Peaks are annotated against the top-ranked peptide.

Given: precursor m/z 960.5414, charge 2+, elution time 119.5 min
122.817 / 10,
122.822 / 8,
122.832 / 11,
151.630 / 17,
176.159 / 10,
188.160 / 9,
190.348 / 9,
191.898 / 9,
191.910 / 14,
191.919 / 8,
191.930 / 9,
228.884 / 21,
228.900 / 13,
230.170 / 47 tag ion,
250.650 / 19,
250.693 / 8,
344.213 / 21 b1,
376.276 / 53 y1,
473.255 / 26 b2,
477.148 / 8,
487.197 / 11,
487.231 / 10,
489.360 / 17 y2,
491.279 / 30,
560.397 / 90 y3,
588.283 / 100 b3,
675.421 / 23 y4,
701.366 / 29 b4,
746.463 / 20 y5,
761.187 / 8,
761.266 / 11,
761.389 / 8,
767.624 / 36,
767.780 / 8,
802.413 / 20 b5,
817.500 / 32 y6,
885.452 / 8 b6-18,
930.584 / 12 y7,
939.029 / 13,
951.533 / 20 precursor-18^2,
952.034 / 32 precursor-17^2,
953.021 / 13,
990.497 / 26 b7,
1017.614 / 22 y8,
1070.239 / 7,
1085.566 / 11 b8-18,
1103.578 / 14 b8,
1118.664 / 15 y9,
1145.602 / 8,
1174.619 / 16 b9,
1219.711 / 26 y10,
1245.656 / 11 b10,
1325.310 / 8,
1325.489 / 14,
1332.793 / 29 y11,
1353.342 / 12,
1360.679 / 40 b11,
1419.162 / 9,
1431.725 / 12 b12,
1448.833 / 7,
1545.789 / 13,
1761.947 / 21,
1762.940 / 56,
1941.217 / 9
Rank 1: [TMT6plex]-NEDITTSLAADALK[TMT6plex] - very high, 99%
Mods: a TMT 6/10/11-plex tag on the N-terminus and a TMT 6/10/11-plex tag on K14 | Precursor mass error: +3.4 ppm | Explained intensity: 61% | Backbone bonds with an ion: 13 of 13 | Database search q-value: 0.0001 | Source protein: Chromosomal replication initiator protein DnaA (dnaA, A0A0E3CMB7) | Protein's organism: Lacticaseibacillus rhamnosus | Precursor neutral mass: 1919.068 Da | Order not shown by the fragments: none

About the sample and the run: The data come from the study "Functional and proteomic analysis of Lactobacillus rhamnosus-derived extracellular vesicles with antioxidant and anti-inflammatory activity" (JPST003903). The sample material stems from Lacticaseibacillus rhamnosus. Sample conditions: strain: BS-Pro-8 (KCTC 15876BP); material: bacterial vesicles (extracellular vesicles and cell-derived vesicles, pooled); method: TMT 6-plex, nano-LC C18, Orbitrap Exploris 480; tmt channels: extracellular vesicles and cell-derived vesicles. Proteins were digested with trypsin. The technique used to fragment the peptides was HCD.